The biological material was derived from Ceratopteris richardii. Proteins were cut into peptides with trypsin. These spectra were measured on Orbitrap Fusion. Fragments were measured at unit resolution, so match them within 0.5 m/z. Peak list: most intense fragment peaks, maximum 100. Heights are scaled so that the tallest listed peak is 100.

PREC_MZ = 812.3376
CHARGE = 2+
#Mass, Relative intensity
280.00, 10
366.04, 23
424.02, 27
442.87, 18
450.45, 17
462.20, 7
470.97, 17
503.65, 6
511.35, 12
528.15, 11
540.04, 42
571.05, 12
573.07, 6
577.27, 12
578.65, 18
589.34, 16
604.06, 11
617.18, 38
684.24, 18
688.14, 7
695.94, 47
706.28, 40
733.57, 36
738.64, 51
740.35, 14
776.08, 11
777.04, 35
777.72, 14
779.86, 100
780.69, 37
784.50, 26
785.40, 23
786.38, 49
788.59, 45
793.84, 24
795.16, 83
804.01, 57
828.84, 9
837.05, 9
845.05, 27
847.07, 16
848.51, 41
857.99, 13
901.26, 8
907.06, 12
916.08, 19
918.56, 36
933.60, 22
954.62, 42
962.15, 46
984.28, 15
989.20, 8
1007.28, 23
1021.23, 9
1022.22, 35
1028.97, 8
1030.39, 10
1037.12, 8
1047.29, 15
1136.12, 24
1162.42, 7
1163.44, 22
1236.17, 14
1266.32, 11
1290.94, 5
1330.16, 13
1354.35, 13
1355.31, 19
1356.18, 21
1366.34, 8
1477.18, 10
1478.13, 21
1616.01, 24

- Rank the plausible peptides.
  1) AGETEETEAEDPM(ox)AK	0.99

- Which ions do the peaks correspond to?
  * 462.20 = y4
* 577.27 = y5
* 589.34 = a6
* 617.18 = b6
* 688.14 = y6-H2O
* 706.28 = y6
* 777.04 = y14++ or y7
* 901.26 = b9-NH3
* 918.56 = b9
* 1007.28 = y9
* 1047.29 = b10
* 1162.42 = b11
* 1366.34 = y12

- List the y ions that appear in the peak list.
  y4, y5, y6, y9 and y12.

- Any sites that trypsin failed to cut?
  No, none.

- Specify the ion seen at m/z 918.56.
  Assignment for m/z 918.56: b9, i.e. the first 9 residues (AGETEETEA), charge 1+.

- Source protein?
  RRM domain-containing protein (KP509_23G073900, A0A8T2S3N3), residues 155 to 169.